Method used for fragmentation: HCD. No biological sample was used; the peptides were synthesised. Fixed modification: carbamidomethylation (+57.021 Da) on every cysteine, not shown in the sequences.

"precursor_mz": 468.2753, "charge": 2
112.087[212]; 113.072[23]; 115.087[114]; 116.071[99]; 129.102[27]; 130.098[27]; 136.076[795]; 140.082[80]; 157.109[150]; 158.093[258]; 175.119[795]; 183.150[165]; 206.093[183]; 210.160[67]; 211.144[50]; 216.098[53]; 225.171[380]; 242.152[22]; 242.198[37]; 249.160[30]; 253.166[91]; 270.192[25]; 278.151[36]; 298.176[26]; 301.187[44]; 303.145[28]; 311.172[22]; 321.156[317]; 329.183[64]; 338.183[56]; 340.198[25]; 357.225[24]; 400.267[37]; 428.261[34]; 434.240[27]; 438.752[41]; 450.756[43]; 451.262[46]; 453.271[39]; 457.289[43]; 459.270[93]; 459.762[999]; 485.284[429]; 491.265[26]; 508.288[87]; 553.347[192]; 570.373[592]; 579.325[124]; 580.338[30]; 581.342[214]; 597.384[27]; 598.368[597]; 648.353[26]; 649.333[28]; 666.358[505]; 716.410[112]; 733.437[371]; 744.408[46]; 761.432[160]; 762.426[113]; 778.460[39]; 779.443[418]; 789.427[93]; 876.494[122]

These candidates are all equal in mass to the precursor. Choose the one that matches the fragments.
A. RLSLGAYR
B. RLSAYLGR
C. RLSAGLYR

C, which is RLSAGLYR. Per candidate, the matched b and y ions number 9 for A, 9 for B and 12 for C.

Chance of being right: 99%
Explained peaks: y1 +R 175.12, y2 +Y 338.18, y4 +GL 508.29, y5 +A 579.33, y6 +S 666.36, y7 +L 779.44, b2 +RL 270.19, b3 +S 357.23, b4 +A 428.26, b5 +G 485.28, b6 +L 598.37, b7 +Y 761.43, y1-H2O 157.11, y1-NH3 158.09, y2-NH3 321.16, y3-NH3 434.24, y4-NH3 491.27, y6-H2O 648.35, y6-NH3 649.33, b2-NH3 253.17, b3-NH3 340.20, b6-NH3 581.34, b7-NH3 744.41, a2 242.20, a4 400.27, a5 457.29, a6 570.37, a7 733.44, precursor-H2O^2+ 459.27, precursor-NH3^2+ 459.76, SAG internal 216.10, AGL internal 242.15, LSAG internal 329.18, imm R-NH3 112.09, imm Y 136.08